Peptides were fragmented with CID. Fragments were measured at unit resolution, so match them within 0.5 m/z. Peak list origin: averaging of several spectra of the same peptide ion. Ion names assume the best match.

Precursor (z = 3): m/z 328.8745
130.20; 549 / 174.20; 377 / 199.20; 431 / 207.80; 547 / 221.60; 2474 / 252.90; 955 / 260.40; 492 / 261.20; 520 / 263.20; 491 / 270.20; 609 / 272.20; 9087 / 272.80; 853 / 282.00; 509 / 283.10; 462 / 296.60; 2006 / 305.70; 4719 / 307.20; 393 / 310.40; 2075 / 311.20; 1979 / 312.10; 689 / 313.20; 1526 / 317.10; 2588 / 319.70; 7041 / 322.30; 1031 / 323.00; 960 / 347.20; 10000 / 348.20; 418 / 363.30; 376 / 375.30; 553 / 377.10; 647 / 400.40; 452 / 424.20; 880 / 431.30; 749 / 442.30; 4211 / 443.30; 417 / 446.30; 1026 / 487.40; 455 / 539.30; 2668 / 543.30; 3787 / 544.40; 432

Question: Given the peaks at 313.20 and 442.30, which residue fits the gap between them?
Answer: The difference is 129.10, which corresponds to glutamate (E), residue mass 129.04.

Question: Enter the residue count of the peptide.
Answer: The peptide has 9 residues.

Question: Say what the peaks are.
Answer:
| m/z | ion |
|---|---|
| 347.20 | y3 |
| 446.30 | y4 |
| 543.30 | y5 |
| 272.20 | y5²⁺ |
| 313.20 | b3 |
| 442.30 | b4 |
| 221.60 | b4²⁺ |
| 539.30 | b5 |
| 270.20 | b5²⁺ |
| 319.70 | b6²⁺ |
| 363.30 | b7²⁺ |
| 424.20 | b4-H2O |
| 323.00 | prec-H2O³⁺ |
| 443.30 | b4+i |
| 544.40 | y5+i |

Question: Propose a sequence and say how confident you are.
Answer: KALEPVSLK
ID confidence: high, 99%
Other contenders: n/a

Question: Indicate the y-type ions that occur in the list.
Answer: y3, y4 and y5.

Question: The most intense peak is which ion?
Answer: m/z 347.20 is due to y3, that is, the last 3 residues (SLK), charge 1+.